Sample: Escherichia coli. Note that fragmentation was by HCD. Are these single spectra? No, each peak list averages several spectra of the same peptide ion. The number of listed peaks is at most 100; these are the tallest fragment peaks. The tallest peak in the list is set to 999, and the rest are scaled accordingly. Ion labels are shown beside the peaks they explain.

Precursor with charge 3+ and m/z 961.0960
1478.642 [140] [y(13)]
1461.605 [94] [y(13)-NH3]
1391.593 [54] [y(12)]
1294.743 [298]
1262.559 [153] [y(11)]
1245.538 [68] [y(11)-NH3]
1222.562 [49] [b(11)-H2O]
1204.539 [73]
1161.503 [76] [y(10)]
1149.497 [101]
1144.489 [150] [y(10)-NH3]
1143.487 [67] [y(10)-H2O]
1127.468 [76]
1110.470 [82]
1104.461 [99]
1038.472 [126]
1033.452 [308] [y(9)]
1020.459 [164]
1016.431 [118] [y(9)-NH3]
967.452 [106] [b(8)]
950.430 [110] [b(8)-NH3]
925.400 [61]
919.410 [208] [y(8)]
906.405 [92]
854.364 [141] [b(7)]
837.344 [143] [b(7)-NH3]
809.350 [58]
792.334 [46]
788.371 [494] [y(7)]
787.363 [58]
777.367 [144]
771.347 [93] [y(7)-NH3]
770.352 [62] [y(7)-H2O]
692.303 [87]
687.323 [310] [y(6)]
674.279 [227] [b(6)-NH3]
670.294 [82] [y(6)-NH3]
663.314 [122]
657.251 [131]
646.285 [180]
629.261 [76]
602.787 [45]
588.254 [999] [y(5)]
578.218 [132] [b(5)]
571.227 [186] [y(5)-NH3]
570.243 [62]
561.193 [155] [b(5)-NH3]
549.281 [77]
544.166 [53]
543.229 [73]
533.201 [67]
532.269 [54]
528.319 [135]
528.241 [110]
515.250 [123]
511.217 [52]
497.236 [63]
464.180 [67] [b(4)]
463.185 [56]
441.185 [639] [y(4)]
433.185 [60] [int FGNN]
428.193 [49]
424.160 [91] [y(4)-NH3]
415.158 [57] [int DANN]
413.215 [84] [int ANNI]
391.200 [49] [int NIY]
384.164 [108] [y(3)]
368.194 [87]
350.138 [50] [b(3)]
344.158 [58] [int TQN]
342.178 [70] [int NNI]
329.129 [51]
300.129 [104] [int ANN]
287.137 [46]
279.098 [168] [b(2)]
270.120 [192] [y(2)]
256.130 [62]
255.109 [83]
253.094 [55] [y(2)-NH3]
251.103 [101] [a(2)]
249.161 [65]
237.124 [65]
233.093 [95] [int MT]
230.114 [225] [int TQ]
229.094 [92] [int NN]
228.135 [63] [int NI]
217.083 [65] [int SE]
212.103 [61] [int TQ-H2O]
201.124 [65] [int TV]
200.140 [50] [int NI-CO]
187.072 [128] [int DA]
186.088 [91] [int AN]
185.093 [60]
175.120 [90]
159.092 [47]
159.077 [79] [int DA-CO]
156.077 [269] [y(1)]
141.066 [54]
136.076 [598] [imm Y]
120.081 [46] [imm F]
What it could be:
- YDANNIYLATTYSETQNMTVFGNNH: 99%
Modified residues: none; Elemental formula: C125H181N33O44S; Stretches of unproven order: Y1-D2, I6-Y7, A9-Y12